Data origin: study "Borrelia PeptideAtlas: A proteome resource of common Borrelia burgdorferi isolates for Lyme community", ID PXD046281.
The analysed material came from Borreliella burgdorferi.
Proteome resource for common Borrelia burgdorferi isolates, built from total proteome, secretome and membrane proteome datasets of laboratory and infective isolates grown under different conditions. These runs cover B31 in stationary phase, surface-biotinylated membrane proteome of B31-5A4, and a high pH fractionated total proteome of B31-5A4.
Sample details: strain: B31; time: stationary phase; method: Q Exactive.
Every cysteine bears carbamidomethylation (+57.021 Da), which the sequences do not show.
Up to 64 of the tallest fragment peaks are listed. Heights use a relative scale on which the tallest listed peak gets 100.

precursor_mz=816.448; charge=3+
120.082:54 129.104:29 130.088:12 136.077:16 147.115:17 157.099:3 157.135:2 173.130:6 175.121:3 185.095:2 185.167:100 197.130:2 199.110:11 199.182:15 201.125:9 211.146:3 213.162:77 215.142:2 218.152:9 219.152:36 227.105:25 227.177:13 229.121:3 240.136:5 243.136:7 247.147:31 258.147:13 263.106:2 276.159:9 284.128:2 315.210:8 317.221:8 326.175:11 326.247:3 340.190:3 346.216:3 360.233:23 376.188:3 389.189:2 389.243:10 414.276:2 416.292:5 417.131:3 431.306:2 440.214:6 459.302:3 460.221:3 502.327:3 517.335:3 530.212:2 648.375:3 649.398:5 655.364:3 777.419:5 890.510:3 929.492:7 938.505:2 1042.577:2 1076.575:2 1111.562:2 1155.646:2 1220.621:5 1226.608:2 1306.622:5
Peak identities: 185.167 is a(2), 213.162 is b(2), 120.082 is immonium F, 219.152 is internal VF-CO, 247.147 is internal VF, 129.104 is y(1)-H2O, 227.105 is internal PE, 360.233 is b(3), 147.115 is y(1), 199.182 is internal LI-CO, 227.177 is internal LI, 258.147 is y(2)-H2O, 130.088 is y(1)-NH3, 326.175 is internal PEV, 199.110 is internal PE-CO, 389.243 is y(3), 276.159 is y(2), 201.125 is internal EV-CO, 243.136 is internal IE, 929.492 is y(16)-H2O++, 777.419 is b(14)-NH3++, 649.398 is y(5), 229.121 is internal EV, 211.146 is internal LP, 502.327 is y(4), 376.188 is internal IDF, 346.216 is internal VFV, 340.190 is internal LPE, 459.302 is b(4), 263.106 is internal DF, 215.142 is internal IE-CO, 431.306 is a(4)
First choice: LVFVLPEVN(+0.98)SKEDVIDFLIEK 85%; or LVFVLPEVNSKEDVIDFLIEK with an M+1 precursor 10%
Calculated mass: 2446.3247 Da
Order not shown by the fragments: L1-V2, L5-D16